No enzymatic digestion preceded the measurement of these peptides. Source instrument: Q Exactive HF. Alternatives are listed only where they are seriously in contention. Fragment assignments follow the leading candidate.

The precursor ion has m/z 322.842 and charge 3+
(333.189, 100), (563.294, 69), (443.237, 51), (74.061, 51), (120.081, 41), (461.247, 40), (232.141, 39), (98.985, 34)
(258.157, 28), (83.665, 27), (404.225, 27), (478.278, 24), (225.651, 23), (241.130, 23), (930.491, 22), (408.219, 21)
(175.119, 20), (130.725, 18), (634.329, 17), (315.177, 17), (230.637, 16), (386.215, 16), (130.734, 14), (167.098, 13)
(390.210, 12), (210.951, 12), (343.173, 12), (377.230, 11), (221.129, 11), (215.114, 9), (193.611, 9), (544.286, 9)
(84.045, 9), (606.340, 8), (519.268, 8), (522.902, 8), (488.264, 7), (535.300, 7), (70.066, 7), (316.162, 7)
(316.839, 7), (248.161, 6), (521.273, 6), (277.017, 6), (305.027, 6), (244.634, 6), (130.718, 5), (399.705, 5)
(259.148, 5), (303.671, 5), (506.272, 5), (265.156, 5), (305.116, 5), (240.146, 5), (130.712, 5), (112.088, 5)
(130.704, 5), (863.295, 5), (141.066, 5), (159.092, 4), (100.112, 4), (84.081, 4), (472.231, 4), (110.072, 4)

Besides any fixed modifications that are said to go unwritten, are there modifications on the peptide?
Negative.

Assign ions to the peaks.
y1 175.119 | y2 232.141 | y3 333.189 | y3(2+) 167.098 | y4 404.225 | y5 461.247 | b2 258.157 | b4 506.272 | b5 563.294 | b6 634.329 | y2-NH3 215.114 | y3-H2O 315.177 | y3-NH3 316.162 | y4-H2O 386.215 | y4-H2O(2+) 193.611 | y5-H2O 443.237 | y6-H2O 544.286 | b2-H2O 240.146 | b2-NH3 241.130 | b4-H2O 488.264 | b4-H2O(2+) 244.634 | a1 74.061 | a3 377.230 | a4 478.278 | a5 535.300 | a6 606.340 | p-H2O(3+) 316.839 | Imm-R-NH3 112.088 | Imm-F 120.081

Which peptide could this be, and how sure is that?
TRFTGATGR
Posterior probability: 0.99

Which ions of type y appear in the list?
y1, y2, y3, y4 and y5.

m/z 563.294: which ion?
m/z 563.294 is due to b5, that is, the first 5 residues (TRFTG), charge 1+.

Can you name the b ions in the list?
b2, b4, b5 and b6.

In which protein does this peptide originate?
Protein yippee-like 5 (YPEL5, P62699), residues 33 to 41.